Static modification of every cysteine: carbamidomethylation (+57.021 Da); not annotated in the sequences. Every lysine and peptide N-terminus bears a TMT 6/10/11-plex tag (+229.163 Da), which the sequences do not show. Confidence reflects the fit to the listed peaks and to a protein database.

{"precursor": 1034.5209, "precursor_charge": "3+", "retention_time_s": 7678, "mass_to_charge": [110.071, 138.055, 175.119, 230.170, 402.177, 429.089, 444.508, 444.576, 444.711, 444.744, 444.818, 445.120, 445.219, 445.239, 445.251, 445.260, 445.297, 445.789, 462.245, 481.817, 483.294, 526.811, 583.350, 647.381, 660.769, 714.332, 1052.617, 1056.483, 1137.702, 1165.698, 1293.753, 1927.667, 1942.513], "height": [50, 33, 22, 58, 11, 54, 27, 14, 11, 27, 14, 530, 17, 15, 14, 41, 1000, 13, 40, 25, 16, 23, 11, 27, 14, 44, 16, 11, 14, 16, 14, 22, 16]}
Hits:
1) SKGSFSIQHTYHVDINDHDWTR (highly likely)
Modifications: only the fixed ones; Monoisotopic mass: 3100.5521 Da; Matched intensity: 17%; Bonds covered: 8 of 21; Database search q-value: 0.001
Peaks accounted for:
| m/z | ion |
|---|---|
| 110.07 | H immonium |
| 175.12 | y1 |
| 230.17 | whole tag |
| 445.22 | y3-17 |
| 462.25 | y3 |
| 483.29 | b5^2 |
| 526.81 | b6^2 |
| 583.35 | b7^2 |
| 647.38 | b8^2 |
| 714.33 | y5 |
| 1052.62 | b6 |
| 1056.48 | y8 |
| 1137.70 | a7 |
| 1165.70 | b7 |
| 1293.75 | b8 |

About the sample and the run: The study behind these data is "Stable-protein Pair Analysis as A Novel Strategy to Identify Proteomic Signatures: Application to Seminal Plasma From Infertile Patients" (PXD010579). Organism of origin: Homo sapiens. Conditions of this sample: material: seminal plasma. The peptides come from proteins digested with trypsin. Fragment spectra were generated by HCD and measured on LTQ Orbitrap Velos.